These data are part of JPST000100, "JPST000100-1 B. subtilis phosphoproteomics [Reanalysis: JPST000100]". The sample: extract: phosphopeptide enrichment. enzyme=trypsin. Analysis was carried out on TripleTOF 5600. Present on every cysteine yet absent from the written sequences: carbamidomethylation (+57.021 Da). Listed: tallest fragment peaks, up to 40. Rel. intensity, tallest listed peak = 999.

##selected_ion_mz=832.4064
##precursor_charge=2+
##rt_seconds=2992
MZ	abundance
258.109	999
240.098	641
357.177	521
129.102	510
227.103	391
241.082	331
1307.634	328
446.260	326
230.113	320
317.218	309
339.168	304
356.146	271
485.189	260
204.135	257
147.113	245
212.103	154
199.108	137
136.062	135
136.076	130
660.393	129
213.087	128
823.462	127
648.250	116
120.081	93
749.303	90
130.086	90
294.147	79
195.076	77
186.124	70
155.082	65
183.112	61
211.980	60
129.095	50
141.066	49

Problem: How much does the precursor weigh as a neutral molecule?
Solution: 1662.798 Da [(m/z − 1.00728) × 2].

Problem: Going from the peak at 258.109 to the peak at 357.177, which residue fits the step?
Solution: The gap equals 99.068 and corresponds to valine (V), which has a residue mass of 99.068.

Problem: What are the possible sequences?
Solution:
* QEVPEEEYTIELGK (confidence 0.99)

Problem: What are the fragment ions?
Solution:
- 258.109: b2
- 240.098: b2-H2O
- 357.177: b3
- 129.102: y1-H2O
- 227.103: internal PE
- 241.082: b2-NH3
- 1307.634: y11
- 446.260: y4
- 230.113: a2
- 317.218: y3
- 339.168: b3-H2O
- 356.146: internal PEE
- 485.189: internal PEEE
- 204.135: y2
- 147.113: y1
- 199.108: internal PE-CO
- 136.076: imm Y
- 660.393: y6
- 823.462: y7
- 648.250: internal PEEEY
- 749.303: internal PEEEYT
- 130.086: y1-NH3
- 186.124: y2-H2O

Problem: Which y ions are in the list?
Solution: y1, y2, y3, y4, y6, y7 and y11.

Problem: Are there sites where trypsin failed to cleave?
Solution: The peptide contains none.